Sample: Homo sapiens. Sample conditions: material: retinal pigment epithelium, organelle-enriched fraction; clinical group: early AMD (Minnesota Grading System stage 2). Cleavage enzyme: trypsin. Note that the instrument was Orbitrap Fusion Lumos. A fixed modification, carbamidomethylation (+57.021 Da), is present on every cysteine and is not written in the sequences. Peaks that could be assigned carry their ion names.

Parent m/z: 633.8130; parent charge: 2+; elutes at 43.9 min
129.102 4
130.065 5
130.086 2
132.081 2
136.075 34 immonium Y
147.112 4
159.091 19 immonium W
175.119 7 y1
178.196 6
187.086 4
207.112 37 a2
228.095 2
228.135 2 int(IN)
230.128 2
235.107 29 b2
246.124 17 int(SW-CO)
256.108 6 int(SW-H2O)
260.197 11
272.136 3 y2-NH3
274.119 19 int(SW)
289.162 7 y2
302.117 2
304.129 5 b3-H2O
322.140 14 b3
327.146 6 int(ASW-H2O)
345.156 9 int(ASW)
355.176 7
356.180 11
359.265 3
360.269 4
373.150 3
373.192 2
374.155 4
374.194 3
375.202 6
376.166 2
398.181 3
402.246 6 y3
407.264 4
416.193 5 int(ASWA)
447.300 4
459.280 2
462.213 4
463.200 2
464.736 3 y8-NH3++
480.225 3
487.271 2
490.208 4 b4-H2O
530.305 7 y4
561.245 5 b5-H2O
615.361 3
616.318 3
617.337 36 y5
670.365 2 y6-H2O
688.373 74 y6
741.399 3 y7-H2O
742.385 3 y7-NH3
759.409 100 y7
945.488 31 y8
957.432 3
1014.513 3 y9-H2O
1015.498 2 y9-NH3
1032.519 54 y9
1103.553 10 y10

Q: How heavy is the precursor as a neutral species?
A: Subtract 1.00728 from the m/z and multiply the result by 2: 1265.611 Da.

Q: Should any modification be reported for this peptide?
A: No.

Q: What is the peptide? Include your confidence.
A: YASWAASQINR
Certainty: 99%

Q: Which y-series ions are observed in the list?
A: y1, y2, y3, y4, y5, y6, y7, y8, y9 and y10.